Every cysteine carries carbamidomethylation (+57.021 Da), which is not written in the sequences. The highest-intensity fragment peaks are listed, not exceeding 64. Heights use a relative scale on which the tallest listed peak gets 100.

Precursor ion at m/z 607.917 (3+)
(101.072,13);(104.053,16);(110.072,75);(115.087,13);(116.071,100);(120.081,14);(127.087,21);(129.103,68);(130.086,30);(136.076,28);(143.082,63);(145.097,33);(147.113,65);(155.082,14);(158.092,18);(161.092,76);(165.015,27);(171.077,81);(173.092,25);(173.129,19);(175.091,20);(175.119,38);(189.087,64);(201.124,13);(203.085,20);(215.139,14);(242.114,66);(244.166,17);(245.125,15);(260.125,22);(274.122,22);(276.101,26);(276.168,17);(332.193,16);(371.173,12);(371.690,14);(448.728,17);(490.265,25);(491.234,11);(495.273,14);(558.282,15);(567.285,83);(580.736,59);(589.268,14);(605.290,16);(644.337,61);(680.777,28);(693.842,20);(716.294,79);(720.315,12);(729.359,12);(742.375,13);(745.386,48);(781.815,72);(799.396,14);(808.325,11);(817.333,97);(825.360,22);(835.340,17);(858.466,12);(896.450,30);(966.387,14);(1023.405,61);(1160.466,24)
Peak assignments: immonium Q 101.072 | immonium M 104.053 | immonium H 110.072 | int AA-CO 115.087 | y1-H2O 129.103 | y1-NH3 130.086 | int AA 143.082 | int TA-CO 145.097 | y1 147.113 | int TA-H2O 155.082 | a2 161.092 | b2-H2O 171.077 | int TA 173.092 | int AM-CO 175.091 | b2 189.087 | int AM 203.085 | b3-H2O 242.114 | b3 260.125 | int AMA 274.122 | y3 332.193 | y5 490.265 | y11++ 580.736 | y6 605.290 | y13++ 680.777 | y14++ 716.294 | y7 720.315 | y15++ 781.815 | y16-H2O++ 808.325 | y16++ 817.333 | y8 835.340 | y9 966.387 | y10 1023.405 | y11 1160.466
Top hit: STAMAAQ[Deamidated]HGMDDDGTGQK
ID confidence: 0.99
Lower-ranked matches: -
Modifications: deamidation on Q7 | Elemental formula: C70H112N22O31S2 | Theoretical neutral mass: 1820.7305 Da | Cleavages seen: 13 of 17 | Species: Homo sapiens | Precursor neutral mass: 1820.729 Da | Order taken from the database: S1-T2, A6-Q7, G14-T15, G16-Q17

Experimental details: Material from Homo sapiens was analysed. The sample: material: saliva; clinical group: healthy; fraction: 3. MS2 fragmentation method: HCD.